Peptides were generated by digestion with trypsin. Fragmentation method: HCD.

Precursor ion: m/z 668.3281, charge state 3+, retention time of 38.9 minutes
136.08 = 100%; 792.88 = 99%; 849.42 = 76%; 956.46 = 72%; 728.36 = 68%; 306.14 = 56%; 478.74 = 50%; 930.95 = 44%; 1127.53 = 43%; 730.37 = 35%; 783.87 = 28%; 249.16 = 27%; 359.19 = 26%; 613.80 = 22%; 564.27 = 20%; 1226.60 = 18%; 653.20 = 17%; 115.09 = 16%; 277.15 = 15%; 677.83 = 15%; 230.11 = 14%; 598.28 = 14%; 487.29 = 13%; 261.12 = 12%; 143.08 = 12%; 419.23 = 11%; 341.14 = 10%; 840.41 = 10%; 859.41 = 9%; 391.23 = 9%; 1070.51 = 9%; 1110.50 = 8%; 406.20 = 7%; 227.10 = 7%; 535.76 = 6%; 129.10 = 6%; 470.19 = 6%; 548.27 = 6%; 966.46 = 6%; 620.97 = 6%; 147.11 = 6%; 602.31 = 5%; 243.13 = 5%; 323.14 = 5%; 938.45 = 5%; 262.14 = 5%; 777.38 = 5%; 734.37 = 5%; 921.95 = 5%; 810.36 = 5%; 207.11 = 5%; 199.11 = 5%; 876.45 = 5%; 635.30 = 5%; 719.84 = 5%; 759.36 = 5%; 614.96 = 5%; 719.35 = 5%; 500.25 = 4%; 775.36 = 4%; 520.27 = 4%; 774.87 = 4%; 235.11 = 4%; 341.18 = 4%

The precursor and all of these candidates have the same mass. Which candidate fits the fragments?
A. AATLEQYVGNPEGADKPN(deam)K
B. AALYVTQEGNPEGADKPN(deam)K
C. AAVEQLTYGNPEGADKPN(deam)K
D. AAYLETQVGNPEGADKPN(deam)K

D - AAYLETQVGNPEGADKPN(deam)K.

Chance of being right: 99%
Matched peaks: 115.09 a2; 129.10 y1-H2O; 136.08 imm(Y); 143.08 b2; 147.11 y1; 199.11 int PE-CO; 207.11 int AY-CO; 227.10 int PE; 230.11 int TQ; 235.11 int AY; 243.13 int LE; 249.16 int YL-CO; 262.14 y2; 277.15 int YL; 306.14 b3; 323.14 int NPE-H2O; 341.14 int NPE; 341.18 y3-H2O; 359.19 y3; 391.23 a4; 406.20 int YLE; 419.23 b4; 470.19 int PEGAD; 478.74 y9²⁺; 487.29 y4; 520.27 a5; 535.76 y10²⁺; 548.27 b5; 564.27 y11²⁺; 598.28 int PEGADK; 602.31 y5; 613.80 y12²⁺; 620.97 y17³⁺; 677.83 y13²⁺; 719.35 y14-H2O²⁺; 719.84 y14-NH3²⁺; 728.36 y14²⁺; 730.37 y7; 759.36 b7-H2O; 777.38 b7; 783.87 y15-H2O²⁺; 792.88 y15²⁺; 840.41 y16-H2O²⁺; 849.42 y16²⁺; 859.41 y8; 876.45 b8; 921.95 y17-H2O²⁺; 930.95 y17²⁺; 938.45 y9-H2O; 956.46 y9; 966.46 y18²⁺; 1070.51 y10; 1110.50 y11-NH3; 1127.53 y11; 1226.60 y12